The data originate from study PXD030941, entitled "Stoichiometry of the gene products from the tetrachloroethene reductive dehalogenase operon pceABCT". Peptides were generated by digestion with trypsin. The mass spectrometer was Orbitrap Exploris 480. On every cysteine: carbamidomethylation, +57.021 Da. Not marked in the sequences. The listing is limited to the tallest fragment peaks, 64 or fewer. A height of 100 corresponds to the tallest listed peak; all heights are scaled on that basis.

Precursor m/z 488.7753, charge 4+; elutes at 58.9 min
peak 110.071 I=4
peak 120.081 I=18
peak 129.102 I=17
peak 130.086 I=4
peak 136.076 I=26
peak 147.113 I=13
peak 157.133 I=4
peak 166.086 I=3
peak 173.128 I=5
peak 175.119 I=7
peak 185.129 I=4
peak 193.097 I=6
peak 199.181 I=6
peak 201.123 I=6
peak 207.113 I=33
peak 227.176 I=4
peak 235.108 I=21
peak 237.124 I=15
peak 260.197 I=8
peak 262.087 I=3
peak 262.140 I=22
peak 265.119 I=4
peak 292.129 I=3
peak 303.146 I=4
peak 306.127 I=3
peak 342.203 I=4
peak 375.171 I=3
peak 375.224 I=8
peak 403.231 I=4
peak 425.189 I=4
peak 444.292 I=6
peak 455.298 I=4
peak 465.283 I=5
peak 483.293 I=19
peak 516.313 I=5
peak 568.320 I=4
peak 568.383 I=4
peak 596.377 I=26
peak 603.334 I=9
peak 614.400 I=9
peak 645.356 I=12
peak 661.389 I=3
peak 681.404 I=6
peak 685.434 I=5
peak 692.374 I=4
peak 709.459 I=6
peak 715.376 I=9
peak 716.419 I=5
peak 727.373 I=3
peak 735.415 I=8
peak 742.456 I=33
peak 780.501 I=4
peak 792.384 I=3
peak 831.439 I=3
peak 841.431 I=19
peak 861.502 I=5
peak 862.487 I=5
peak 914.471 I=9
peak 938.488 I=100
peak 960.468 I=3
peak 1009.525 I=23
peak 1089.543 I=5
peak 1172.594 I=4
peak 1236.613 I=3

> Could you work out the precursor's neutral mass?
Multiplying (m/z − 1.00728) by 4 gives a neutral mass of 1951.072 Da.

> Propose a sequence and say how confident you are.
KGPSIIIAYAPCINHGLK
Reliability: very strong, 99%

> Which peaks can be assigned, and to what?
imm(H) = 110.071, y1-18 = 129.102, y1-17 = 130.086, imm(Y) = 136.076, y1 = 147.113, int IA-28 = 157.133, int SI-28 = 173.128, int IA = 185.129, int II-28 = 199.181, int SI = 201.123, int AY-28 = 207.113, int II = 227.176, int AY = 235.108, y2 = 260.197, a5 = 455.298, b5-18 = 465.283, b5 = 483.293, y5 = 568.320, a6 = 568.383, b6 = 596.377, y6 = 681.404, b7 = 709.459, b8 = 780.501, y7 = 841.431, y8 = 938.488, y9 = 1009.525, y10 = 1172.594

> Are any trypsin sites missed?
1, located after K1.

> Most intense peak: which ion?
The ion y8 gives the peak at m/z 938.488; it corresponds to the last 8 residues (PCINHGLK), charge 1+.

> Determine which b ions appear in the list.
b5, b6, b7 and b8.